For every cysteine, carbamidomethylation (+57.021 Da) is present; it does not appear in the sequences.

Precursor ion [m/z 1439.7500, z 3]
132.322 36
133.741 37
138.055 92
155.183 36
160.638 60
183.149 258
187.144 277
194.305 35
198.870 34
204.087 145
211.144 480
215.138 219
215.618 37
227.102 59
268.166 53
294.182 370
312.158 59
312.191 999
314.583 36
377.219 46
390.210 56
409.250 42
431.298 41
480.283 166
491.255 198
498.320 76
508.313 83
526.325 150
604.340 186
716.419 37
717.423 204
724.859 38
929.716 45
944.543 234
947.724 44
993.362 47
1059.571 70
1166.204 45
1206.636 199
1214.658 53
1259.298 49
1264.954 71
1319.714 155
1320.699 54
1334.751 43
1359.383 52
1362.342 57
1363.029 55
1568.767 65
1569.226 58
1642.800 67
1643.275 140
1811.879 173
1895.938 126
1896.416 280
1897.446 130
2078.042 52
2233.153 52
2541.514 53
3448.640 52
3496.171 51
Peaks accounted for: 390.210 [y3 +QSR], 491.255 [y4 +T], 604.340 [y5 +L], 717.423 [y6 +L], 944.543 [y8 +NI], 1059.571 [y9 +D], 1206.636 [y10 +F], 1319.714 [y11 +L], 1568.767 [y28 2+], 1811.879 [y32 2+], 1895.938 [y34 2+ +PA], 215.138 [b2 +TL], 312.191 [b3 +P], 526.325 [b5 +LT], 294.182 [b3-H2O], 508.313 [b5-H2O], 187.144 [a2], 183.149 [int. LP-CO], 211.144 [int. LP], 227.102 [int. PE], 480.283 [int. PLTPA]
First choice: TLPLTPAPEIFGMNANADITKDQSETQLLFDNILLTQSR isolated at M+1
Est. probability: 90%
Other possibilities: none close
Formula: C190H307N49O63S
Calculated monoisotopic mass: 4315.2046 Da
Measured neutral mass: 4316.228 Da (M+1 peak)
Order not fixed by the main ion series: T1-L2, L4-T5, P6-A7, P8-F11, G12-L28, N32-I33, Q37-R39

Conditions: Sample species: Homo sapiens. The sample: material: ejaculated spermatozoa. Cleaved with trypsin. Fragmentation was carried out by HCD.